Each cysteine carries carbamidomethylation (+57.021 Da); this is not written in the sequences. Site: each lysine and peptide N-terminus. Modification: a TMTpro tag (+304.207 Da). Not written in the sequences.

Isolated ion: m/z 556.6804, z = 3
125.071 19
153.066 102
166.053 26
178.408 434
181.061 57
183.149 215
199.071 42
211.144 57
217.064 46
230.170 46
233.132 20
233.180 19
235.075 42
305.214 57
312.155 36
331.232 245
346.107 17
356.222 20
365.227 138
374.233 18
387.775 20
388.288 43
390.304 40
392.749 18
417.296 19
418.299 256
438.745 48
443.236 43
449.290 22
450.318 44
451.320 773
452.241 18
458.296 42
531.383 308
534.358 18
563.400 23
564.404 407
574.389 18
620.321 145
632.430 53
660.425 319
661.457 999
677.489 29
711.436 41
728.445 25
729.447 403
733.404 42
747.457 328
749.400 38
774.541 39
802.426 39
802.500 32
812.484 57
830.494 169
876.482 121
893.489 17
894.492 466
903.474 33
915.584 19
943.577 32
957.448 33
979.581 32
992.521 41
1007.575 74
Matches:
- LLESM(ox)IPIK [very high]
Formula: C64[13C]14H136N12[15N]4O20S; Mass error: +0.3 ppm; Intensity explained: 74%; Bond coverage: 8 of 8; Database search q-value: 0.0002; Organism: Homo sapiens; Precursor neutral mass: 1667.019 Da; Order not fixed by the main ion series: none
Fragment ions:
183.149 → internal IP-CO
211.144 → internal IP
217.064 → internal SM(ox)-H2O
235.075 → internal SM(ox)
305.214 → cleaved tag
331.232 → y(3)^2
387.775 → y(4)^2
390.304 → a(1)
418.299 → b(1)
451.320 → y(1)
531.383 → b(2)
564.404 → y(2)
632.430 → a(3)
660.425 → b(3)
661.457 → y(3)
729.447 → b(4)-H2O
747.457 → b(4)
774.541 → y(4)
830.494 → b(5)-CH4SO
876.482 → b(5)-H2O
894.492 → b(5)
943.577 → b(6)-CH4SO
979.581 → a(6)
1007.575 → b(6)

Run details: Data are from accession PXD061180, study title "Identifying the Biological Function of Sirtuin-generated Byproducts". This one is from Homo sapiens. Conditions of this sample: strain: HCT116; material: cell lysate; extract: soluble fraction after 48-58 °C heat gradient; multiplexed treatments: water control, O-acetyl-ADP-ribose, ADP-ribose, nicotinamide, NAD, AMP (1 mM each). The enzyme used for digestion was trypsin. Spectra from Orbitrap Fusion Lumos, fragmentation method HCD.